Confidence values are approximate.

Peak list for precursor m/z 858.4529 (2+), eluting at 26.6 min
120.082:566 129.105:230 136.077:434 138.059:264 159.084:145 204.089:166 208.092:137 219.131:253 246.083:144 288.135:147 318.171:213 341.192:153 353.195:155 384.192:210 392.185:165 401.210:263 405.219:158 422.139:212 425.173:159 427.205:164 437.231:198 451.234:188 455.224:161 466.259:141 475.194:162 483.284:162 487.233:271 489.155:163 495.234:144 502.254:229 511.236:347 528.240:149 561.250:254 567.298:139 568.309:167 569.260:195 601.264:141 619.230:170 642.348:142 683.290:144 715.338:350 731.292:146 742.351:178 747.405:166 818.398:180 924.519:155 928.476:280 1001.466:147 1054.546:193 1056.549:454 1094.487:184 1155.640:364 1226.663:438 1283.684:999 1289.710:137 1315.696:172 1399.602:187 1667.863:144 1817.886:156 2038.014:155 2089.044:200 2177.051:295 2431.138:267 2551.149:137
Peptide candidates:
1. GDFLGAVKNVWQPER	near certain
Elemental formula: C78H118N22O22 | Theoretical neutral mass: 1714.8791 Da | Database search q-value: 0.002 | Source protein: Epsilon-sarcoglycan (SGCE, O43556) | Protein positions: 181-195 | Neutral mass: 1714.891 Da | Residues the ladder does not order: G1-L4, N9-V10, W11-Q12, P13-R15
Matched peaks: y11 = 1283.684, F immonium = 120.082, y8 = 1056.549, y10 = 1226.663, y9 = 1155.640, y5 = 715.338, y7 = 928.476, y3 = 401.210, y3-NH3 = 384.192, b12 = 1315.696, y11²⁺ = 642.348

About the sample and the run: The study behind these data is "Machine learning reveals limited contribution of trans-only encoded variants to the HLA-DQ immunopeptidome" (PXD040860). Organism(s): Homo sapiens. Recorded for this sample: run type: fraction series; strain: IHW09013; material: HLA-homozygous B lymphoblastoid cells; medium: RPMI with 15% fetal bovine serum and sodium pyruvate; extract: HLA-DQ-bound peptides (SPVL3 antibody affinity eluate); fraction: RP-HPLC fraction 23. No protease was used to prepare these peptides. MS instrument: TripleTOF 5600.